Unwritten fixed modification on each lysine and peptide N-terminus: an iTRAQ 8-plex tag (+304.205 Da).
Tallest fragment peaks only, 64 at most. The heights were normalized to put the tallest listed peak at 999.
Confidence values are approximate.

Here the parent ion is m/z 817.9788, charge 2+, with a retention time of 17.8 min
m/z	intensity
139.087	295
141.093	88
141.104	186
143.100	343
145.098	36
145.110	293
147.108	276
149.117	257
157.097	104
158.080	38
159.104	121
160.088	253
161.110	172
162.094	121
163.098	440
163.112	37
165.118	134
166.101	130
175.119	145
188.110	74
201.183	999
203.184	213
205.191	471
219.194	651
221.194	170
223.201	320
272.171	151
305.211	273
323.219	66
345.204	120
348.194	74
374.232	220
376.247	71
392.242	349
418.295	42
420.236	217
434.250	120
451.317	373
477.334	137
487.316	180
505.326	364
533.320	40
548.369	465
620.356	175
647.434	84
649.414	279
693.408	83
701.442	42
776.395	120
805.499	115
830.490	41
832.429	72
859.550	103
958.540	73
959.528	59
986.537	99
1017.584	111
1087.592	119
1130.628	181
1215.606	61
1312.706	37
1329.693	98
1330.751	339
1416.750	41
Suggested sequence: SLPVEEQPK
Confidence in the match: 0.99
Intensity explained: 22%; Taxon: Acanthochromis polyacanthus
Fragment matches: 305.211 is tag ion; 392.242 is b1; 451.317 is y1; 477.334 is a2; 487.316 is b2-H2O; 505.326 is b2; 548.369 is y2; 701.442 is b4; 830.490 is b5; 959.528 is b6; 1087.592 is b7; 1130.628 is y7

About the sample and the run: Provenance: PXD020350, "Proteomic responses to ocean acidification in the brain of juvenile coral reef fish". The specimen is from Acanthochromis polyacanthus. Experimental condition: material: whole brain; time: juvenile, 5 weeks old; extract: protein, tryptic peptides, SCX fractionated; mixed channels: control and elevated CO2 (short-term, long-term, inter-generational) for sensitive and tolerant parental phenotypes. The proteins underwent trypsin digestion. Run on Q Exactive HF.